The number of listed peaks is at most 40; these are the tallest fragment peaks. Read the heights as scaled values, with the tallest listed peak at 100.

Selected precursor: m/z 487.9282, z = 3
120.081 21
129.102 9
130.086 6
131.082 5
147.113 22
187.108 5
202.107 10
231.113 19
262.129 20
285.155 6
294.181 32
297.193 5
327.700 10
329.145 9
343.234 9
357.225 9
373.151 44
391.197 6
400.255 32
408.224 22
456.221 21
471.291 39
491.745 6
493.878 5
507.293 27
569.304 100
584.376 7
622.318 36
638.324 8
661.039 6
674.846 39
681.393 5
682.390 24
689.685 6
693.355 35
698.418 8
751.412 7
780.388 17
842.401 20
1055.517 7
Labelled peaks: y1 = 147.11, y2 = 294.18, y3 = 408.22, y4 = 507.29, y5 = 622.32, y6 = 693.36, y7 = 780.39, y12^2 = 674.85, b3 = 357.23, b5 = 569.30, b5^2 = 285.16, b6 = 682.39, y1-H2O = 129.10, y1-NH3 = 130.09, y3-NH3 = 391.20, b7-H2O = 751.41, internal DVN = 329.15, internal SRPD = 456.22, imm(F) = 120.08
Putative peptide: ISRPDLSADVNFK
Assignment confidence: 0.99
Modifications: none | Elemental formula: C64H104N18O21 | Theoretical neutral mass: 1460.7623 Da | Explained intensity: 62% | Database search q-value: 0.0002 | Protein: Magnesium-protoporphyrin IX monomethyl ester anaerobic oxidative cyclase (THSYN_31385, A0A2K8UIS9) | Position in protein: 501-513 | Observed mass: 1460.763 Da

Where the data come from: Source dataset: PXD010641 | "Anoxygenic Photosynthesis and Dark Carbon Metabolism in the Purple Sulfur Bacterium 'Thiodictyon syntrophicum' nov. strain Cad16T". Origin (species): Candidatus Thiodictyon syntrophicum str. Cad16. Sample conditions: strain: Cad16T; genome: GCA_002813775.1; material: cells from in situ dialysis bag culture; medium: autotrophic Pfennig's medium II; setting: Lake Cadagno chemocline, in situ. Protease for the digest: trypsin. Fragmentation by HCD; spectra measured on Q Exactive.